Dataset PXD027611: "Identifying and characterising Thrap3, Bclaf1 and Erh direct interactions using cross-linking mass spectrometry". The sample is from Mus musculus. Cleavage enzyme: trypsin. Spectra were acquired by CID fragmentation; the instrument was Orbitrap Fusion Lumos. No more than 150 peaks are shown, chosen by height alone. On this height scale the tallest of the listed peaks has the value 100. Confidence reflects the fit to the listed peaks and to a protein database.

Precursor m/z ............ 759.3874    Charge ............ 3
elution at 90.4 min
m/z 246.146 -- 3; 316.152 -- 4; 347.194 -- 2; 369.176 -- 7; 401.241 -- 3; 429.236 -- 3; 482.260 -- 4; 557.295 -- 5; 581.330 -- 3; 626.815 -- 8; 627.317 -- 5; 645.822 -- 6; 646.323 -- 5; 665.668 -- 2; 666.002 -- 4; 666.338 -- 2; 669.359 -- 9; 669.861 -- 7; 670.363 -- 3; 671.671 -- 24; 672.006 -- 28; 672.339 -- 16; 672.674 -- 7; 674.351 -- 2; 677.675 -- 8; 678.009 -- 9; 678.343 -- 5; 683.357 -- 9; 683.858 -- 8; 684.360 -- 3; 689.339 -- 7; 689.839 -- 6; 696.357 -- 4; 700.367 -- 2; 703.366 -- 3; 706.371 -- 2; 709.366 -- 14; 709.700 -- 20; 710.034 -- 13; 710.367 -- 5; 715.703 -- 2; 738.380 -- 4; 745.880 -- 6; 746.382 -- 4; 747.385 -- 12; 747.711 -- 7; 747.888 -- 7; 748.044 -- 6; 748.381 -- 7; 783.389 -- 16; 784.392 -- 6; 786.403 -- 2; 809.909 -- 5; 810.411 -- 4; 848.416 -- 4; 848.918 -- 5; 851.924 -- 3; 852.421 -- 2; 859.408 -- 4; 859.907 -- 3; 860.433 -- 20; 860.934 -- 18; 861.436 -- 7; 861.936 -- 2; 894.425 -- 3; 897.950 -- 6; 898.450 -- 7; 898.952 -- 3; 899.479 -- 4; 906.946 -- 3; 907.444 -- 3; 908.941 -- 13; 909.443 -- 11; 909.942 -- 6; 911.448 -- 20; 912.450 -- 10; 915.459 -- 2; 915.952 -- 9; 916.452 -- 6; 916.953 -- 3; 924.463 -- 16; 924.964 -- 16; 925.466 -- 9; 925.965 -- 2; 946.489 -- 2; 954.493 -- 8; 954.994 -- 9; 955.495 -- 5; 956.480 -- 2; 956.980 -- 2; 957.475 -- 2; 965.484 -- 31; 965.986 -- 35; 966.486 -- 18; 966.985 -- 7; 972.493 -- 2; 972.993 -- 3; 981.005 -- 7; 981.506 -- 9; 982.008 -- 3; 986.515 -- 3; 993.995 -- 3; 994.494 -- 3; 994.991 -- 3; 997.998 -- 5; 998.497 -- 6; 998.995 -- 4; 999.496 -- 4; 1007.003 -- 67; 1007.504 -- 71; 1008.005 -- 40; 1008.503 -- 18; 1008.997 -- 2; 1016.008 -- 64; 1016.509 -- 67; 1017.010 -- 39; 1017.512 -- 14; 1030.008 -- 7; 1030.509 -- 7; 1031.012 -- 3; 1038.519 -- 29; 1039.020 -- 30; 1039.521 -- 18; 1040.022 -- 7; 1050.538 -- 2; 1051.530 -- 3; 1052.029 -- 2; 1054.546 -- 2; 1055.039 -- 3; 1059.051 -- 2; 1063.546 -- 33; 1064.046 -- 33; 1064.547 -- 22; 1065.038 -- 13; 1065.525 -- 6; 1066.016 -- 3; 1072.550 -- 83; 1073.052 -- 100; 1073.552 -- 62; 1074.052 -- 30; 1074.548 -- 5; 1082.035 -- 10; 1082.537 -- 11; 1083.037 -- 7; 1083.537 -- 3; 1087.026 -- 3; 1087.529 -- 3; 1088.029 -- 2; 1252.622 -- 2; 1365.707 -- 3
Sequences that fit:
* LSDLQTQLSHEIQSDVLTIN plus a sodium ion in place of a proton (+21.982 Da), site not determined - 0.90
Precursor neutral mass: 2275.140 Da
What each peak is: 1073.052 b_19++ M+1, 1072.550 b_19++, 1007.504 b_18-H2O++ M+1, 1016.509 b_18++ M+1, 1007.003 b_18-H2O++, 1016.008 b_18++, 1073.552 b_19++ M+2, 1008.005 b_18-H2O++ M+2, 1017.010 b_18++ M+2, 965.986 b_17++ M+1, 1063.546 b_19-H2O++, 1064.046 b_19-H2O++ M+1, 965.484 b_17++, 1039.020 y_18++ M+1, 1074.052 b_19++ M+3, 1038.519 y_18++, 1064.547 b_19-H2O++ M+2, 860.433 y_15++, 911.448 y_8, 966.486 b_17++ M+2, 1039.521 y_18++ M+2, 1008.503 b_18-H2O++ M+3, 860.934 y_15++ M+1, 924.463 y_16++, 924.964 y_16++ M+1, 783.389 y_7, 1017.512 b_18++ M+3, 908.941 b_16++, 747.385 b_13++, 1082.537 y_19++ M+1, 909.443 b_16++ M+1, 1082.035 y_19++, 912.450 y_8 M+1, 925.466 y_16++ M+2, 683.357 b_12++, 915.952 y_16-NH3++, 981.506 y_17++ M+1, 683.858 b_12++ M+1, 626.815 b_11++, 861.436 y_15++ M+2, 1030.008 y_18-NH3++, 966.985 b_17++ M+3, 1040.022 y_18++ M+3, 981.005 y_17++, 1030.509 y_18-NH3++ M+1, 689.339 y_12++, 1083.037 y_19++ M+2, 747.888 b_13++ M+1, 916.452 y_16-NH3++ M+1, 909.942 b_16++ M+2, 645.822 y_11++, 745.880 y_13++, 784.392 y_7 M+1, 689.839 y_12++ M+1, 557.295 b_5, 646.323 y_11++ M+1, 627.317 b_11++ M+1, 809.909 y_14++, 810.411 y_14++ M+1, 746.382 y_13++ M+1, 738.380 b_13-H2O++, 316.152 b_3, 859.408 b_15++, 696.357 y_6, 899.479 b_8, 982.008 y_17++ M+2, 894.425 y_8-NH3, 684.360 b_12++ M+2, 246.146 y_2, 972.993 y_17-NH3++ M+1, 859.907 b_15++ M+1, 1031.012 y_18-NH3++ M+2, 429.236 b_4, 401.241 a_4, 1083.537 y_19++ M+3, 851.924 y_15-NH3++, 986.515 b_9, 1365.707 b_12, 916.953 y_16-NH3++ M+2, 956.980 b_17-H2O++ M+1, 852.421 y_15-NH3++ M+1, 925.965 y_16++ M+3, 956.480 b_17-H2O++, 674.351 b_12-H2O++, 915.459 y_16-H2O++, 1252.622 b_11, 972.493 y_17-NH3++, 957.475 b_17-H2O++ M+2, 786.403 b_7, 861.936 y_15++ M+3, 347.194 y_3